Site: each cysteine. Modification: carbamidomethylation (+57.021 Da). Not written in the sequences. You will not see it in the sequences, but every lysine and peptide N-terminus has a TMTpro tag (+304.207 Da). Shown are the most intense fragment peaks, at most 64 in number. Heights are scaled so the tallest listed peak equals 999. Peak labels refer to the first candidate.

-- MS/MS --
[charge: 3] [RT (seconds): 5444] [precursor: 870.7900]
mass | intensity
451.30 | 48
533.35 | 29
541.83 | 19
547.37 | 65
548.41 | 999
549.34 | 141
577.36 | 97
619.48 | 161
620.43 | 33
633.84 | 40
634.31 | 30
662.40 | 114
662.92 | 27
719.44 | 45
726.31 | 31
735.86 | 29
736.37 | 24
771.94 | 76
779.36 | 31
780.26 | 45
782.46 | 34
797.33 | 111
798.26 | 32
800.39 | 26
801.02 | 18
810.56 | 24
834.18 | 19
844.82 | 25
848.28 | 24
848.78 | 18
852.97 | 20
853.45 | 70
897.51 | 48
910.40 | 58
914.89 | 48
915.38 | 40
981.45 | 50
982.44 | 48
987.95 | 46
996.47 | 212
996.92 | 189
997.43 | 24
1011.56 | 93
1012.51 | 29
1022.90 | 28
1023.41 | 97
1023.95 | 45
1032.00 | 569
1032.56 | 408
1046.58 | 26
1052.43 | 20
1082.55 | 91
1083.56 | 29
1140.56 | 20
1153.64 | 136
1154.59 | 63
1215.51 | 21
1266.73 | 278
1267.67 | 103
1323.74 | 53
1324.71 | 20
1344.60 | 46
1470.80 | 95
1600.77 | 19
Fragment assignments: y1 = 451.30; y2 = 548.41; y3 = 619.48; y4 = 782.46; y5 = 897.51; y7 = 1140.56; y9 = 1344.60; b2 = 533.35; b3 = 620.43; b4 = 719.44; b7 = 1082.55; b8 = 1153.64; b8²⁺ = 577.36; b9 = 1266.73; b9²⁺ = 633.84; b10 = 1323.74; b10²⁺ = 662.40; b11 = 1470.80; b11²⁺ = 735.86; b14²⁺ = 914.89; b15²⁺ = 996.92; b16²⁺ = 1032.00; y6 or b6 = 1011.56; b16-H2O²⁺ or b16-NH3²⁺ = 1023.41; y2 isotope = 549.34; b7 isotope = 1083.56; b8 isotope = 1154.59; b9 isotope = 1267.67; b10 isotope = 1324.71
Proposed peptides:
1) DISVEYAALGFENDYAPK	99%
Precursor mass error: -1.1 ppm
Intensity explained: 67%
Bonds covered: 13 of 17
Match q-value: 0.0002
From protein: Penicillin amidase (KY5_3385c, A0A291QA90)
Species: Streptomyces formicae
Order taken from the database: D1-I2, E5-A7, E12-N13

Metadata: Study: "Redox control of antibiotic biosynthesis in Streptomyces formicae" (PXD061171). The sample under study is from Streptomyces formicae. Sample conditions: material: whole-cell biomass; medium: SFM agar; time: 5 days growth. Cleavage enzyme: trypsin. Instrument used: Orbitrap Eclipse. Fragmentation used: CID. MS2 resolution: low (0.5 m/z tolerance).